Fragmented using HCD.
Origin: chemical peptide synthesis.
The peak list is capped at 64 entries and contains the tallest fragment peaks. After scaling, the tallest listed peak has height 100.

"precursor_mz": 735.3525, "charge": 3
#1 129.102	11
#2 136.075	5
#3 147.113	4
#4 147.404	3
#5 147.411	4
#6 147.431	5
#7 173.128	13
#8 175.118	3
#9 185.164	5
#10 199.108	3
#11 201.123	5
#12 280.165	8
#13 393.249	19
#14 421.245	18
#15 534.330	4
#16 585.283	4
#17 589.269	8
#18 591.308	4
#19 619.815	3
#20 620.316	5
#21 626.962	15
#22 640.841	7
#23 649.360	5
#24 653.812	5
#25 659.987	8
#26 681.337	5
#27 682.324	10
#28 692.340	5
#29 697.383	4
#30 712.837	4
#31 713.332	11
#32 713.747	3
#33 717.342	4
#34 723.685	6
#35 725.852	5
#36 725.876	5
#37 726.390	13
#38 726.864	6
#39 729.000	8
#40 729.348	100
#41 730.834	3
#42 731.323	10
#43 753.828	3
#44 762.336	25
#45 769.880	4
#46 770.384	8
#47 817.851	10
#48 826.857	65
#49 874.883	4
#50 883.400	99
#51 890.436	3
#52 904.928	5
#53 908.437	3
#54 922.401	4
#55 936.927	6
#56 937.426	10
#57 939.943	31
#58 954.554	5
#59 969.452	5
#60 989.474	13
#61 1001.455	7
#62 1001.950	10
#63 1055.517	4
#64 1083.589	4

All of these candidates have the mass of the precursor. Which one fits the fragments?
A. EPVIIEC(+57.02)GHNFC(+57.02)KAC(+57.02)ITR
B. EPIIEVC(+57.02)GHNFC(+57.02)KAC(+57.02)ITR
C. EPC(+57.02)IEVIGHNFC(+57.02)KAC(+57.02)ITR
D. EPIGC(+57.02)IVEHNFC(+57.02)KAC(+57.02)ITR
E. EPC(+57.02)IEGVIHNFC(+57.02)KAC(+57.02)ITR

Option A: EPVIIEC(+57.02)GHNFC(+57.02)KAC(+57.02)ITR.

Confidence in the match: 99%
Marked peaks:
  729.348 parent-H2O 3+
  883.400 y14 2+
  826.857 y13 2+
  939.943 y15 2+
  762.336 y12 2+
  421.245 b4-H2O
  626.962 y15 3+
  989.474 y16 2+
  817.851 y13-H2O 2+
  682.324 y11 2+
  659.987 y16 3+
  620.316 y5
  653.812 y10 2+
  692.340 y17 3+
  534.330 b5-H2O
  1055.517 y8
  874.883 y14-NH3 2+
  585.283 y9 2+
  908.437 y7
  199.108 a2
  175.118 y1
  753.828 y12-NH3 2+
  890.436 y7-H2O